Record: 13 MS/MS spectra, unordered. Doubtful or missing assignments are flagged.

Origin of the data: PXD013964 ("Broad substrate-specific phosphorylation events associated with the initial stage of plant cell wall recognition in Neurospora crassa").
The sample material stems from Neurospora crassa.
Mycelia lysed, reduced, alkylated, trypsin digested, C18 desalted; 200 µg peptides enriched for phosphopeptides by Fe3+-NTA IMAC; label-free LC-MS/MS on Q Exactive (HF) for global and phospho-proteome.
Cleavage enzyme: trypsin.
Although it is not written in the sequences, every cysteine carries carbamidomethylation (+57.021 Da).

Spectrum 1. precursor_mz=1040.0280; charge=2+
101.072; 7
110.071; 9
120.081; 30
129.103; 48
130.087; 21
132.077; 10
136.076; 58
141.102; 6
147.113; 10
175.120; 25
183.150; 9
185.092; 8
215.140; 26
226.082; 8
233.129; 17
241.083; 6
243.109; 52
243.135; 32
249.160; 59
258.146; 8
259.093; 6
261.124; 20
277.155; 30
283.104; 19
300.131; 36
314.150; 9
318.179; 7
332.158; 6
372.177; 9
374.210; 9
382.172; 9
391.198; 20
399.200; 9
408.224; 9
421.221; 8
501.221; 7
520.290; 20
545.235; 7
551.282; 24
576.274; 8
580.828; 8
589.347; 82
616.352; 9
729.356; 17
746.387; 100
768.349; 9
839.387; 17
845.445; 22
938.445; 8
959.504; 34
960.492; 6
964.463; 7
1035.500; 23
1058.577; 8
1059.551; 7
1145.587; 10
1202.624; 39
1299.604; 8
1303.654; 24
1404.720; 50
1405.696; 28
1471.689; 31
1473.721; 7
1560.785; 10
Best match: YINQGVTTGSVNVPEVTMR[Methyl] [0.30]; YINQGVTTGSVNVPE[Methyl]VTMR [0.20]; something else [0.50]
Precursor neutral mass: 2078.041 Da
Identified fragments under the best match: 421.221 -> y3, 520.290 -> y4, 746.387 -> y6, 845.445 -> y7, 959.504 -> y8, 1058.577 -> y9, 1145.587 -> y10, 1202.624 -> y11, 1303.654 -> y12, 1404.720 -> y13, 1560.785 -> y15, 277.155 -> b2, 391.198 -> b3, 576.274 -> b5, 729.356 -> y6-NH3, 249.160 -> a2, 243.109 -> internal NQ, 258.146 -> internal GVT, 300.131 -> internal NQG, 399.200 -> internal NQGV, 101.072 -> Imm-Q, 136.076 -> Imm-Y

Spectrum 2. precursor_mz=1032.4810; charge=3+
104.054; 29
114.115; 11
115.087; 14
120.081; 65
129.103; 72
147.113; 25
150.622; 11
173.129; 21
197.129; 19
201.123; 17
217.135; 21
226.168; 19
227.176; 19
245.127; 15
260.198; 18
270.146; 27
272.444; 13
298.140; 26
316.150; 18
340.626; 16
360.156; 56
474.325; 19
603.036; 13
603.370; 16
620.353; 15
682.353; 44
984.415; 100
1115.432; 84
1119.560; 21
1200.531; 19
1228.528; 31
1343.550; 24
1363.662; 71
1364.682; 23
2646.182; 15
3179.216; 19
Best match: DFRDSFSEMLDSISTPFDQCIETLLK via the M+1 peak [0.85]; something else [0.15]
Formula: C135H208N32O47S2 | Calculated monoisotopic mass: 3093.4311 Da | Matched intensity: 73% | Species: Neurospora crassa | Precursor neutral mass: 3094.421 Da (M+1 peak)
Identified fragments: 147.113 -> y1, 260.198 -> y2, 474.325 -> y4, 603.370 -> y5, 1119.560 -> y9, 682.353 -> y11++, 984.415 -> b8, 1115.432 -> b9, 1228.528 -> b10, 1343.550 -> b11, 129.103 -> y1-H2O, 1200.531 -> a10, 173.129 -> internal SI-CO, 201.123 -> internal SI, 217.135 -> internal PF-CO, 227.176 -> internal LL, 245.127 -> internal PF, 298.140 -> internal LDS-H2O, 316.150 -> internal LDS, 360.156 -> internal MLD, 104.054 -> Imm-M, 120.081 -> Imm-F

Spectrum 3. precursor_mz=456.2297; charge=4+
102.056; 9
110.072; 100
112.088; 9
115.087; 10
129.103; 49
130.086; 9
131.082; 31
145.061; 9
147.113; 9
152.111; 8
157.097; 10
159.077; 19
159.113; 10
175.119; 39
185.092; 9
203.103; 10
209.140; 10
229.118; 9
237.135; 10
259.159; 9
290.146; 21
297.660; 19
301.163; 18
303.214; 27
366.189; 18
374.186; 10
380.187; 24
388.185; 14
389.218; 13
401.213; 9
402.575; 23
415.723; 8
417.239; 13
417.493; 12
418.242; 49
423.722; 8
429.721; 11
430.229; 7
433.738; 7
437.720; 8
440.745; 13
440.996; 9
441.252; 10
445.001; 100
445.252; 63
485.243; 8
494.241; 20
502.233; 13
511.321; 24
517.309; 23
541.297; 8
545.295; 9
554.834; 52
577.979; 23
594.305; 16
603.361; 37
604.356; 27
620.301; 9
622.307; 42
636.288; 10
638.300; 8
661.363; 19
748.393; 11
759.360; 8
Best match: unidentified
Precursor neutral mass: 1820.890 Da

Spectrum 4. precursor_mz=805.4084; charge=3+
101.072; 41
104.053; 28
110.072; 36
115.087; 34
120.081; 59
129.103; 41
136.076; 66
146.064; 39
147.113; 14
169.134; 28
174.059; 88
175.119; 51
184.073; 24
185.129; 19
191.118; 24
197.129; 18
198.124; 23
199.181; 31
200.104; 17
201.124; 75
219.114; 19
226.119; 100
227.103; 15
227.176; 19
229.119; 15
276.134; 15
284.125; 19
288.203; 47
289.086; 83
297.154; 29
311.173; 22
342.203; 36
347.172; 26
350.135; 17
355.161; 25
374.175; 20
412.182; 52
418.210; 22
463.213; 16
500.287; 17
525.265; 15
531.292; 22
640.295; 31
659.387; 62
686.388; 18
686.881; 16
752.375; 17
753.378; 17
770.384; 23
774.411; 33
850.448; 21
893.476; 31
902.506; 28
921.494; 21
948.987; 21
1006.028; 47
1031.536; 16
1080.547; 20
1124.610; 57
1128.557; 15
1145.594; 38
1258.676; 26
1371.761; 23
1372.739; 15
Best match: unassigned
Precursor neutral mass: 2413.203 Da

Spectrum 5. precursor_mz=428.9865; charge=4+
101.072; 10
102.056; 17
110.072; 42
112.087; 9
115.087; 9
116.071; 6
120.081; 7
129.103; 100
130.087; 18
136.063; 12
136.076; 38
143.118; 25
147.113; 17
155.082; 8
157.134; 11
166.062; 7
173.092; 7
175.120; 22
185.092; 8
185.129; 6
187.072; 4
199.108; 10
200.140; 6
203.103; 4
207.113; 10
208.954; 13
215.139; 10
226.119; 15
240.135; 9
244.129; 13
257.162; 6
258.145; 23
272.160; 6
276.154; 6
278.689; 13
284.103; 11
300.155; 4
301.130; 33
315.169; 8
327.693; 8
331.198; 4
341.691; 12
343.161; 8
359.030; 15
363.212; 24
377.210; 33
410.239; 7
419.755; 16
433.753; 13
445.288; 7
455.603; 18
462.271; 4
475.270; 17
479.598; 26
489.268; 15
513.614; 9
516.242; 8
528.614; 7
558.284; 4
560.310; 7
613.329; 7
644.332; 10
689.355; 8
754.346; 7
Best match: RRPGQSAITTPRDEK via the M+1 peak [0.90]
Formula: C70H122N26O24 | Calculated monoisotopic mass: 1710.9125 Da | Matched intensity: 35% | Species: Neurospora crassa | Precursor neutral mass: 1711.917 Da (M+1 peak)
Identified fragments: 147.113 -> y1, 276.154 -> y2, 644.332 -> y5, 341.691 -> b6++, 377.210 -> b7++, 433.753 -> b8++, 479.598 -> b13+++, 129.103 -> y1-H2O, 130.087 -> y1-NH3, 258.145 -> y2-H2O, 475.270 -> b9-H2O++, 101.072 -> Imm-Q, 102.056 -> Imm-E, 112.087 -> Imm-R-NH3

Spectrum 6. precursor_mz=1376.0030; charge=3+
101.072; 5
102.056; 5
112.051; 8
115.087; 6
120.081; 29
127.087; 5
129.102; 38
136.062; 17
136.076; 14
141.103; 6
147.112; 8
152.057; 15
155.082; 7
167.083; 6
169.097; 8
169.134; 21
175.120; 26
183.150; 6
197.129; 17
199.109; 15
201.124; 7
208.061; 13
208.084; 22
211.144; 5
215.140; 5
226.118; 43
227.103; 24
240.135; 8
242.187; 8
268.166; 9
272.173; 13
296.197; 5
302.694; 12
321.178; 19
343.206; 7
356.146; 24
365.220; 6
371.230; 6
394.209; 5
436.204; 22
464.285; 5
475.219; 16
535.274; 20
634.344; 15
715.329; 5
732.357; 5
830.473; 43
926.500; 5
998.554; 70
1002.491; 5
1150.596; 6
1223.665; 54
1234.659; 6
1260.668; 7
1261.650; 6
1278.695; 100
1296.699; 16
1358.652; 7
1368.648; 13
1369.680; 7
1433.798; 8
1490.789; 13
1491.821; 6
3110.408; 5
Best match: LKELQGDEKEDT[Phospho]PEPEEPVYDLGPLPQPAPVVVDSSK via the M+1 peak [0.85]; something else [0.15]
Formula: C179H283N42O67P | Calculated monoisotopic mass: 4123.9766 Da | Matched intensity: 38% | Species: Neurospora crassa | Precursor neutral mass: 4124.987 Da (M+1 peak)
Identified fragments: 147.112 -> y1, 321.178 -> y3, 436.204 -> y4, 535.274 -> y5, 634.344 -> y6, 998.554 -> y10, 1223.665 -> y12, 1433.798 -> y14, 242.187 -> b2, 371.230 -> b3, 129.102 -> y1-H2O, 3110.408 -> b27-NH3, 268.166 -> internal LGP, 296.197 -> internal PVV, 356.146 -> internal EPE, 365.220 -> internal GPLP, 394.209 -> internal PQPA, 464.285 -> internal PAPVV, 475.219 -> internal PVYD, 715.329 -> internal PEEPVY, 101.072 -> Imm-Q, 102.056 -> Imm-E, 136.076 -> Imm-Y

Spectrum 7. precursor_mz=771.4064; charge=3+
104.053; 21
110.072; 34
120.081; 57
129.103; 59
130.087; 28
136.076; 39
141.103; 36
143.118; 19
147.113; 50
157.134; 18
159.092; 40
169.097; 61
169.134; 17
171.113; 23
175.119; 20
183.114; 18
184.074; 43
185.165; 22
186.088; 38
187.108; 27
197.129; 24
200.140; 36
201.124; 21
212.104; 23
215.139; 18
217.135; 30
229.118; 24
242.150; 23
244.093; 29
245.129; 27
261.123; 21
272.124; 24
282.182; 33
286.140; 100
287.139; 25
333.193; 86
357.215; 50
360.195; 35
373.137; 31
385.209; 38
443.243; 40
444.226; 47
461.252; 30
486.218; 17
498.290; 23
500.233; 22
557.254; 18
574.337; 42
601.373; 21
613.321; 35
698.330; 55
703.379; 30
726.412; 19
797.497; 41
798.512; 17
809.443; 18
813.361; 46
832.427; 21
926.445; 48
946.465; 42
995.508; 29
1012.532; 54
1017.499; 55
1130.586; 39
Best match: LGDVLDLTANPALANEELQWK via the M+2 peak [0.99]
Formula: C103H164N26O34 | Calculated monoisotopic mass: 2309.1903 Da | Matched intensity: 53% | Species: Neurospora crassa | Precursor neutral mass: 2311.197 Da (M+2 peak)
Identified fragments: 147.113 -> y1, 333.193 -> y2, 461.252 -> y3, 574.337 -> y4, 703.379 -> y5, 832.427 -> y6, 946.465 -> y7, 1017.499 -> y8, 1130.586 -> y9, 171.113 -> b2, 286.140 -> b3, 385.209 -> b4, 498.290 -> b5, 613.321 -> b6, 726.412 -> b7, 1012.532 -> b10, 129.103 -> y1-H2O, 130.087 -> y1-NH3, 443.243 -> y3-H2O, 444.226 -> y3-NH3, 809.443 -> b8-H2O, 995.508 -> b10-NH3, 143.118 -> a2, 357.215 -> a4, 272.124 -> internal GDV, 282.182 -> internal PAL, 373.137 -> internal NEE, 486.218 -> internal NEEL, 500.233 -> internal EELQ, 159.092 -> Imm-W

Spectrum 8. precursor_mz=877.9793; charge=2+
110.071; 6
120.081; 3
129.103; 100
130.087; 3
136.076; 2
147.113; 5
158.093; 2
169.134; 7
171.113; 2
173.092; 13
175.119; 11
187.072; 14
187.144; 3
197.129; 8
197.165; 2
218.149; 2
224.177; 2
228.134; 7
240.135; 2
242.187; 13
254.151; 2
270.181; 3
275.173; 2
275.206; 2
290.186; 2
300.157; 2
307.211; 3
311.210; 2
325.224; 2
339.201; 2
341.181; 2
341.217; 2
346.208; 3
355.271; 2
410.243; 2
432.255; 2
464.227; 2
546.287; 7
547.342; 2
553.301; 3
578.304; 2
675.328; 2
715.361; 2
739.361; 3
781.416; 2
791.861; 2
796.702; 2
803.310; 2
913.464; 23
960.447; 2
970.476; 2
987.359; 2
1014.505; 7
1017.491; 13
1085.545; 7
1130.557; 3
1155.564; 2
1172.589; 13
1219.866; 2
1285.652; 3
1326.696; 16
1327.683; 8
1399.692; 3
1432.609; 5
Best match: EGLKPVIGGEVEAEAGAK via the M+1 peak [0.99]
Formula: C76H128N20O27 | Calculated monoisotopic mass: 1752.9258 Da | Matched intensity: 46% | Species: Neurospora crassa | Precursor neutral mass: 1753.944 Da (M+1 peak)
Identified fragments: 147.113 -> y1, 218.149 -> y2, 275.173 -> y3, 346.208 -> y4, 546.287 -> y6, 675.328 -> y7, 960.447 -> y10, 1017.491 -> y11, 1130.557 -> y12, 1326.696 -> y14, 187.072 -> b2, 300.157 -> b3, 129.103 -> y1-H2O, 130.087 -> y1-NH3, 410.243 -> b4-H2O

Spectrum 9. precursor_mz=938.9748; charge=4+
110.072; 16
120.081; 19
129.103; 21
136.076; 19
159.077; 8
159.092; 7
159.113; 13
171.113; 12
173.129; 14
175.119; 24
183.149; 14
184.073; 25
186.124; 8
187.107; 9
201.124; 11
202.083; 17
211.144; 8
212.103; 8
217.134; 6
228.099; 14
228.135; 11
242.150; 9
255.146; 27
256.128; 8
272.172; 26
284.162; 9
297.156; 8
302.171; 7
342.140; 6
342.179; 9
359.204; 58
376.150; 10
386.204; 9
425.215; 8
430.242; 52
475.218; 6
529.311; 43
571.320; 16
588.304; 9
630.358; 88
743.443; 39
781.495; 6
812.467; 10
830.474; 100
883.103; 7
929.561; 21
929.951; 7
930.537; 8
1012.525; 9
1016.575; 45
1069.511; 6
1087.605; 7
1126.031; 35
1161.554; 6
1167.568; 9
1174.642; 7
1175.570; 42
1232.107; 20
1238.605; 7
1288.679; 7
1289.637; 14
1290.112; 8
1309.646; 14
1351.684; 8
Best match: LGNTGKPTGWYLSEFSHPYDVLNSASVSLTVASPR via the M+2 peak [0.80]; LGNTGKPTGWYLSEFSHPYDVLN[Deamidated]SASVSLTVASPR via the M+1 peak [0.15]
Species: Neurospora crassa | Precursor neutral mass: 3751.870 Da (M+2 peak)
Identified fragments under the best match: 175.119 -> y1, 272.172 -> y2, 359.204 -> y3, 430.242 -> y4, 529.311 -> y5, 630.358 -> y6, 743.443 -> y7, 830.474 -> y8, 1016.575 -> y10, 1087.605 -> y11, 1174.642 -> y12, 171.113 -> b2, 386.204 -> b4, 571.320 -> b6, 1012.525 -> b10, 1288.679 -> b12, 1126.031 -> b20++, 1232.107 -> b22++, 255.146 -> y2-NH3, 342.179 -> y3-NH3, 812.467 -> y8-H2O, 425.215 -> b5-H2O, 929.951 -> b17-NH3++, 159.077 -> internal TG, 159.113 -> internal SV-CO, 173.129 -> internal LS-CO, 184.073 -> internal NS-H2O, 186.124 -> internal GK, 187.107 -> internal SV, 201.124 -> internal LS, 202.083 -> internal NS, 228.135 -> internal LN, 256.128 -> internal PTG, 284.162 -> internal SLT-H2O, 302.171 -> internal SLT, 376.150 -> internal PYD, 475.218 -> internal PYDV, 588.304 -> internal PYDVL, 110.072 -> Imm-H, 120.081 -> Imm-F, 136.076 -> Imm-Y, 159.092 -> Imm-W

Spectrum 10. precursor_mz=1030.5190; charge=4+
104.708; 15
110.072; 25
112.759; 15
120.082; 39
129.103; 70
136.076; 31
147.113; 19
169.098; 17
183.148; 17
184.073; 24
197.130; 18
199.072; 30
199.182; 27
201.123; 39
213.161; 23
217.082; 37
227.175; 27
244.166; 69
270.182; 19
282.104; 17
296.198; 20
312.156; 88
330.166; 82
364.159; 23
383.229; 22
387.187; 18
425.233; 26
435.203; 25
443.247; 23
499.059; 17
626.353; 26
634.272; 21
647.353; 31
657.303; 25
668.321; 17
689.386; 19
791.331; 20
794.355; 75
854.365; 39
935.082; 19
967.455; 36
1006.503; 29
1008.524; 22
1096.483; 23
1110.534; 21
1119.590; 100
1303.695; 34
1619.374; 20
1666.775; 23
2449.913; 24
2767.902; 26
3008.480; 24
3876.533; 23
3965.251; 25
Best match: ESLIMSLSLLPEHALVGLITYGTM[Oxidation]AQVHEIGYTECPK via the M+2 peak [0.40]; ESLIM[Oxidation]SLSLLPEHALVGLITYGTMAQVHEIGYTECPK via the M+2 peak [0.15]; something else [0.45]
Precursor neutral mass: 4118.047 Da (M+2 peak)
Identified fragments under the best match: 147.113 -> y1, 244.166 -> y2, 854.365 -> y7, 967.455 -> y8, 217.082 -> b2, 330.166 -> b3, 443.247 -> b4, 129.103 -> y1-H2O, 199.072 -> b2-H2O, 312.156 -> b3-H2O, 270.182 -> internal LVG, 364.159 -> internal PEH, 647.353 -> internal PEHALV, 110.072 -> Imm-H, 136.076 -> Imm-Y

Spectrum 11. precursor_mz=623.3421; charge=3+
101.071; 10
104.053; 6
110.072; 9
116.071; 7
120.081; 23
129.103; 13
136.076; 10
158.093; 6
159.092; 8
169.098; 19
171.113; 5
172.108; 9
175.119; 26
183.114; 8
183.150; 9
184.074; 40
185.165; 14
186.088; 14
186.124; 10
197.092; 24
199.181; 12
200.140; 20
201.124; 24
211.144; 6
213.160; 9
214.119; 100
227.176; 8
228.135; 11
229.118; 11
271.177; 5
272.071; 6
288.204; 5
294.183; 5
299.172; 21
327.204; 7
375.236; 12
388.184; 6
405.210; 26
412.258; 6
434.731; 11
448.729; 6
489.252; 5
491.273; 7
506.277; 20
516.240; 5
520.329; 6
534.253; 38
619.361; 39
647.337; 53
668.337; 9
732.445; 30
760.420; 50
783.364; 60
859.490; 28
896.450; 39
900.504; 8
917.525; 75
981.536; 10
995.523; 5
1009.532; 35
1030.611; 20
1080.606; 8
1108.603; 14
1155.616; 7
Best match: GPVRE[Methyl]DDILVLLESE[Methyl]R [0.35]; GPVR[Methyl]EDDILVLLESE[Methyl]R [0.25]; GPVRED[Methyl]DILVLLESE[Methyl]R [0.15]; something else [0.25]
Precursor neutral mass: 1867.004 Da
Identified fragments under the best match: 175.119 -> y1, 405.210 -> y3, 534.253 -> y4, 647.337 -> y5, 760.420 -> y6, 859.490 -> y7, 668.337 -> b6, 783.364 -> b7, 896.450 -> b8, 448.729 -> b8++, 1009.532 -> b9, 1108.603 -> b10, 158.093 -> y1-NH3, 388.184 -> y3-NH3, 516.240 -> y4-H2O, 981.536 -> a9, 1080.606 -> a10

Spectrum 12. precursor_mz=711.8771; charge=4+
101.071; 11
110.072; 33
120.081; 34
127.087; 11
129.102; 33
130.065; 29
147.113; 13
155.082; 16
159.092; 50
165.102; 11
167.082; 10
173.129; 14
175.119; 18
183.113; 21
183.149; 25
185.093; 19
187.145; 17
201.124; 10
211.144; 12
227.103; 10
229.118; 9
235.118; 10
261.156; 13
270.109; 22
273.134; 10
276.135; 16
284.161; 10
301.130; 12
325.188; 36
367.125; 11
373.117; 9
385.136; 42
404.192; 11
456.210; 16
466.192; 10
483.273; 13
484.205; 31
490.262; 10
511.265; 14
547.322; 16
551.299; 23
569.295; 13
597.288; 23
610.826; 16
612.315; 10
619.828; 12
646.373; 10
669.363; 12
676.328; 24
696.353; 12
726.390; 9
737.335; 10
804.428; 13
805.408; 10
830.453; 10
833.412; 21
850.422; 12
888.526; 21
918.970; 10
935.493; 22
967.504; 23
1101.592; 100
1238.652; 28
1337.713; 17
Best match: VTTPINWVPGDDVIVHPSIKGEE[Methyl]ATR [0.35]; something else [0.65]
Precursor neutral mass: 2843.479 Da
Identified fragments: 175.119 -> y1, 490.262 -> y4, 676.328 -> y6, 804.428 -> y7, 1101.592 -> y10, 551.299 -> y10++, 1238.652 -> y11, 619.828 -> y11++, 1337.713 -> y12, 669.363 -> y12++, 918.970 -> y17++, 967.504 -> y18++, 201.124 -> b2, 165.102 -> y3-H2O++, 610.826 -> y11-H2O++, 183.113 -> b2-H2O, 284.161 -> b3-H2O, 173.129 -> a2, 270.109 -> internal PGD, 325.188 -> internal PIN, 385.136 -> internal PGDD, 484.205 -> internal PGDDV, 511.265 -> internal PINW, 597.288 -> internal PGDDVI, 110.072 -> Imm-H, 159.092 -> Imm-W

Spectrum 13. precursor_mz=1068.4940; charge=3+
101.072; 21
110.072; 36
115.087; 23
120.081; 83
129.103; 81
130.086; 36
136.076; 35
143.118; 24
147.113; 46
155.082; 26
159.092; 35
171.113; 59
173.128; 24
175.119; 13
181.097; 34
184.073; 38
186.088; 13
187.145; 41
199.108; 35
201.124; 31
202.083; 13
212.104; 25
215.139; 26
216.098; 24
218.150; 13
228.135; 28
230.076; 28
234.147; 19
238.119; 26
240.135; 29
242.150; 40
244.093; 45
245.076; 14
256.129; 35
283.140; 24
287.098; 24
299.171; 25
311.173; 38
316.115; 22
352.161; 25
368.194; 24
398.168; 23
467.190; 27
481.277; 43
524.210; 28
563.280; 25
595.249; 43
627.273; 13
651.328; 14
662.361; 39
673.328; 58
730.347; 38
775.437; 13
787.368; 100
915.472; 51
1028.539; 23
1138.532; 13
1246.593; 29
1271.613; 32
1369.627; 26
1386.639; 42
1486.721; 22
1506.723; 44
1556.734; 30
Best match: DGGGPTGANEAEDLFDVAVDNELKGGPGGNNSK via the M+2 peak [0.80]; something else [0.20]
Precursor neutral mass: 3202.460 Da (M+2 peak)
Identified fragments: 147.113 -> y1, 234.147 -> y2, 673.328 -> y7, 730.347 -> y8, 787.368 -> y9, 915.472 -> y10, 1028.539 -> y11, 1271.613 -> y13, 1386.639 -> y14, 1486.721 -> y30++, 230.076 -> b3, 287.098 -> b4, 129.103 -> y1-H2O, 130.086 -> y1-NH3, 1369.627 -> y14-NH3, 1506.723 -> y31-NH3++, 467.190 -> b6-H2O, 524.210 -> b7-H2O, 595.249 -> b8-H2O, 202.083 -> a3, 212.104 -> internal GGP, 238.119 -> internal GPT-H2O, 256.129 -> internal GPT, 316.115 -> internal AED, 120.081 -> Imm-F